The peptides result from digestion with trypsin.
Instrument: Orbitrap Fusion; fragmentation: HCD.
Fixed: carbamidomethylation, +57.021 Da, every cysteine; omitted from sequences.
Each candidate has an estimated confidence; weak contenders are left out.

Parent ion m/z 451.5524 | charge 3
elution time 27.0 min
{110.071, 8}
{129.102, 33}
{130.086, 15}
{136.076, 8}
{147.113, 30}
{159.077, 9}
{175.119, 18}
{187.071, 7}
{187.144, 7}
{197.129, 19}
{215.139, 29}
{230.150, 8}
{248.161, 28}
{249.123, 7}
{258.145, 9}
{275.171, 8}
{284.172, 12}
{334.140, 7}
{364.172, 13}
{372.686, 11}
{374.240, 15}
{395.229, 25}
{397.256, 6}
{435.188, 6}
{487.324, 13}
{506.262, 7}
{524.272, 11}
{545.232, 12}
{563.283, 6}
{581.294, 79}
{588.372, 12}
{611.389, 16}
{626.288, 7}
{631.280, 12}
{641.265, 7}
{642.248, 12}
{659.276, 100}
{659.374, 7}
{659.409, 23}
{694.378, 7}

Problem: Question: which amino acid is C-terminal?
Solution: The residue is lysine (K).

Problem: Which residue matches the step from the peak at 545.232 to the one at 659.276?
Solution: The difference is 114.044, which corresponds to asparagine (N), residue mass 114.043.

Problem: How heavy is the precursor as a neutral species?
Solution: 1351.635 Da, which is the difference m/z − 1.00728 multiplied by 3.

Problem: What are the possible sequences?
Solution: TDRDGNIGEFTK
Estimated confidence: confident

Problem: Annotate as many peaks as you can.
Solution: 659.276 b6, 581.294 y5, 129.102 y1-H2O, 147.113 y1, 248.161 y2, 395.229 y3, 130.086 y1-NH3, 631.280 a6, 642.248 b6-NH3, 545.232 b5, 524.272 y4, 159.077 int. GE-CO, 230.150 y2-H2O, 187.071 int. GE, 334.140 int. GEF, 249.123 int. FT, 641.265 b6-H2O, 694.378 y6, 506.262 y4-H2O, 563.283 y5-H2O, 435.188 int. GEFT